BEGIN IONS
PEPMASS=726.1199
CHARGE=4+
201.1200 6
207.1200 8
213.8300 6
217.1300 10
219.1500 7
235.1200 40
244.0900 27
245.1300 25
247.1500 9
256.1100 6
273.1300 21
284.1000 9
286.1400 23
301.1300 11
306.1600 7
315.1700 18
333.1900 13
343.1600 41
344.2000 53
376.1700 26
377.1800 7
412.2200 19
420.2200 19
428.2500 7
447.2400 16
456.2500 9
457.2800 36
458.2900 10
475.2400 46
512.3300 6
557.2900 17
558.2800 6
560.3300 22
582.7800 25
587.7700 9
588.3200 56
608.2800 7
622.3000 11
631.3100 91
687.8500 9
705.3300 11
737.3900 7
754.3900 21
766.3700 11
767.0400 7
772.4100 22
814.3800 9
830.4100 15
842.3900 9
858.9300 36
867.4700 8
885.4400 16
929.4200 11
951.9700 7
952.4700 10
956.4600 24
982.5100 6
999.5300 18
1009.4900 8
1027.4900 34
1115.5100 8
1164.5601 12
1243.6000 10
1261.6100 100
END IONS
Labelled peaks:
* 333.1900 = y(2)
* 420.2200 = y(3)
* 557.2900 = y(4)
* 814.3800 = y(6)
* 956.4600 = y(8)
* 1027.4900 = y(9)
* 1164.5601 = y(10)
* 582.7800 = y(10)(2+)
* 1261.6100 = y(11)
* 631.3100 = y(11)(2+)
* 687.8500 = y(12)(2+)
* 737.3900 = y(13)(2+)
* 830.4100 = y(15)(2+)
* 858.9300 = y(16)(2+)
* 951.9700 = y(17)(2+)
* 376.1700 = b(3)
* 475.2400 = b(4)
* 588.3200 = b(5)
* 772.4100 = b(7)
* 999.5300 = b(9)
* 1009.4900 = y(9)-H2O
* 1243.6000 = y(11)-H2O
* 622.3000 = y(11)-H2O(2+)
* 754.3900 = b(7)-H2O
* 867.4700 = b(8)-H2O
* 982.5100 = b(9)-NH3
* 447.2400 = a(4)
* 560.3300 = a(5)
* 235.1200 = internal-PH
* 245.1300 = internal-PF
* 286.1400 = internal-GEV
* 301.1300 = internal-NW
* 343.1600 = internal-GGEV
* 344.2000 = internal-PFV
* 412.2200 = internal-PSIN
* 457.2800 = internal-PFVI
* 952.4700 = y(17)(2+) 13C
Best match: MPFVIPSINWGGEVIPHAAAQEHSWK
Confidence in the match: 0.99
Next best: none
Chemical formula: C135H197N35O35S | Calculated monoisotopic mass: 2900.4432 Da | Mass error: +2.5 ppm | Matched intensity: 78% | Protein match: Bile acid-CoA:amino acid N-acyltransferase (Baat, Q63276) | Taxon: Rattus norvegicus | Order not shown by the fragments: M1-F3, P6-S7, I8-N9, G12-E13, Q21-E22, W25-K26

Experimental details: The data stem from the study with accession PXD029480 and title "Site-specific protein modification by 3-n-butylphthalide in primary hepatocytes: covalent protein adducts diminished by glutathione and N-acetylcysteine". Material from Rattus norvegicus was analysed. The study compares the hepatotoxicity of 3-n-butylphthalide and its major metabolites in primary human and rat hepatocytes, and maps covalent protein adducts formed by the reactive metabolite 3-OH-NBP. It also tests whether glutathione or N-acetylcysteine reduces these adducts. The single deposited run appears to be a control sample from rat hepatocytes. Protease used: trypsin. Instrument of acquisition: Q Exactive HF-X.